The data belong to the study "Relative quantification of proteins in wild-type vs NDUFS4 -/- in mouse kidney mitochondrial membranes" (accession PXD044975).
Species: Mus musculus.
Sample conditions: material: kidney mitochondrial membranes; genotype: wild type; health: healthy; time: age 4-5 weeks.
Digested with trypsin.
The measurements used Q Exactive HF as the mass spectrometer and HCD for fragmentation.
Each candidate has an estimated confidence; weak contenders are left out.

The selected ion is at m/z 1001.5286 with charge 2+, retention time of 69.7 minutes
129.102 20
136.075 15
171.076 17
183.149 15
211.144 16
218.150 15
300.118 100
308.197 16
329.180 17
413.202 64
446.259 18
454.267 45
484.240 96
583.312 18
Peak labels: 129.102 [y1-H2O] | 171.076 [b2] | 218.150 [y2] | 300.118 [b3] | 329.180 [y3-H2O] | 413.202 [b4] | 446.259 [y4] | 484.240 [b5] | 583.312 [b6]
Match: (+26.02)-SGELAVQALDQFATVVEAK
Estimated confidence: tentative, 40%
Observed mass: 2001.043 Da